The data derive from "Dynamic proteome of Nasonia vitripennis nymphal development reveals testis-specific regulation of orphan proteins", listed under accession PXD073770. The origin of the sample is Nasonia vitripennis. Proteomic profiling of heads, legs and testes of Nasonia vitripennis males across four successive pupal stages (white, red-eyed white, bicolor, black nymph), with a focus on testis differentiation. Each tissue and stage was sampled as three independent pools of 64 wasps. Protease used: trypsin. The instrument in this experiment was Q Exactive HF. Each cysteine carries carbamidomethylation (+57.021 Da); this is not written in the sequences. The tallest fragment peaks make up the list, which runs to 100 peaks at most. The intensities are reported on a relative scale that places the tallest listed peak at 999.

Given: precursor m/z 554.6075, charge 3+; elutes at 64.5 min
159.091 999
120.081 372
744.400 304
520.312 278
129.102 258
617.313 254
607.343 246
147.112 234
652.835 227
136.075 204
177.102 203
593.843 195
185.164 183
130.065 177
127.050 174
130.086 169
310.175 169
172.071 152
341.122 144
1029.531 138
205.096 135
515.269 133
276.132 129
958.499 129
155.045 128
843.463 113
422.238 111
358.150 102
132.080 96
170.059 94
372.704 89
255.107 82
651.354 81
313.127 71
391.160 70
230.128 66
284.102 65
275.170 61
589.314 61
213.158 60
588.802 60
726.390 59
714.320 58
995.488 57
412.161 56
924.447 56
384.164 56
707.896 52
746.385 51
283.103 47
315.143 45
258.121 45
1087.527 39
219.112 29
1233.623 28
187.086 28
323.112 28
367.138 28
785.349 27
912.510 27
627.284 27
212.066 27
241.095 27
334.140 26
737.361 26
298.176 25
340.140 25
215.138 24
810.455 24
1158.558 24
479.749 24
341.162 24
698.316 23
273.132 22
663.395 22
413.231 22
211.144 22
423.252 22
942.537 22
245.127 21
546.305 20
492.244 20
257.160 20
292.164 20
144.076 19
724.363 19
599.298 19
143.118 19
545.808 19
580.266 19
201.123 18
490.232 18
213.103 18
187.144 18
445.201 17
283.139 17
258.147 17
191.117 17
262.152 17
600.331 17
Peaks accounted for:
120.08 immonium F
129.10 y1-18
130.09 y1-17
136.08 immonium Y
144.08 a2
147.11 y1
155.05 b2-17
159.09 immonium W
172.07 b2
177.10 internal-GF-28
191.12 internal-FA-28
205.10 internal-GF
211.14 internal-PL
219.11 internal-FA
230.13 internal-WA-28
258.12 internal-WA
276.13 internal-AGF
292.16 y2-18
298.18 internal-SPL
310.18 y2
315.14 internal-WAG
334.14 internal-FAD
340.14 b3-18
341.12 b3-17
358.15 b3
372.70 y6(2+)
391.16 internal-GFAD
412.16 b4-17
413.23 y7-18(2+)
422.24 y7(2+)
479.75 y8(2+)
515.27 y9(2+)
520.31 y4
588.80 y10(2+)
607.34 y5
617.31 y11(2+)
652.84 y12(2+)
726.39 y6-18
737.36 y13-17(2+)
744.40 y6
843.46 y7
958.50 y8
1029.53 y9
1233.62 y11
Possible peptides:
  GNWAGFADVHSPLYK [0.99]
Theoretical neutral mass: 1660.7998 Da
Explained intensity: 70%
Bonds covered: 12 of 14
Source protein: chitinase (100117528, A0A7M7H4J2)
Protein positions: 225-239
Taxon: Nasonia vitripennis
Order not fixed by the main ion series: G1-N2, P12-L13